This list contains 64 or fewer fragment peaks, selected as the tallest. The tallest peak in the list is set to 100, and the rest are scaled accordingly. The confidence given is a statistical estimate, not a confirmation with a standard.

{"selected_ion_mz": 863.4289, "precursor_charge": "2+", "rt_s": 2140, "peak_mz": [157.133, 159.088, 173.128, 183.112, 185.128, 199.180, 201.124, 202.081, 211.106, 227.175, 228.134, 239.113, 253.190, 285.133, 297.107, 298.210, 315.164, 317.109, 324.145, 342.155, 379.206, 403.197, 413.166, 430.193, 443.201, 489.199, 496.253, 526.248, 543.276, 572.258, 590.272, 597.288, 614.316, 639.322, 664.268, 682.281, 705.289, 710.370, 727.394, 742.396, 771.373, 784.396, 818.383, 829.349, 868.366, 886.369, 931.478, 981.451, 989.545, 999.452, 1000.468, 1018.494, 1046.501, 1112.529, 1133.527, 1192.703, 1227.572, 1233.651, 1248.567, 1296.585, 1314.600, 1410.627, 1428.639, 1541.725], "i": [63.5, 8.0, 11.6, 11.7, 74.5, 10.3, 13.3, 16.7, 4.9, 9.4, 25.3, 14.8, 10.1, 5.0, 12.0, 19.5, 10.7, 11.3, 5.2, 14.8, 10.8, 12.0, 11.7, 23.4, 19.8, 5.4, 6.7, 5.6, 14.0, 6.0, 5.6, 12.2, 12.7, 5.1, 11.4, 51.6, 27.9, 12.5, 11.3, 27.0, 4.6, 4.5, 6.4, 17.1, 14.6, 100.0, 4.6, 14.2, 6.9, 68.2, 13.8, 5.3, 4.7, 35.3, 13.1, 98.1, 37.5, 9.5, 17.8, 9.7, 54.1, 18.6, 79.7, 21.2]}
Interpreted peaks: [(297.107, "y2"), (682.281, "y5"), (829.349, "y6"), (886.369, "y7"), (999.452, "y8"), (1112.529, "y9"), (1227.572, "y10"), (1314.600, "y11"), (1428.639, "y12"), (1541.725, "y13"), (771.373, "y13 2+"), (185.128, "b2"), (298.210, "b3"), (614.316, "b6"), (727.394, "b7"), (664.268, "y5-H2O"), (868.366, "y7-H2O"), (981.451, "y8-H2O"), (1296.585, "y11-H2O"), (1410.627, "y12-H2O"), (597.288, "b6-NH3"), (710.370, "b7-NH3"), (157.133, "a2"), (199.180, "int(LL-CO)"), (202.081, "int(NS)"), (227.175, "int(LL)"), (228.134, "int(LN)"), (239.113, "int(HT)"), (285.133, "int(FH)"), (315.164, "int(LNS)"), (317.109, "int(NSD)"), (342.155, "int(GFH)"), (430.193, "int(LNSD)"), (443.201, "int(GFHT)")]
Likeliest peptide: ALLNSDLIGFHTFDY (prob. 0.99)
Elemental formula: C81H116N18O24; Precursor error: +1.3 ppm; Share of listed intensity explained: 70%; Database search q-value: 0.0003; Observed mass: 1724.843 Da; Specificity: one end was not made by the enzyme; Order taken from the database: A1-L2, H11-F13, D14-Y15

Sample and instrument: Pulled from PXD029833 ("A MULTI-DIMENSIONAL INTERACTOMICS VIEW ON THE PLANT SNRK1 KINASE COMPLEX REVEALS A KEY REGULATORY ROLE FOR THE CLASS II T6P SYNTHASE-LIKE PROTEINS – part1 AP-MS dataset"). This sample is of Arabidopsis thaliana origin. Proteolysis was carried out with trypsin.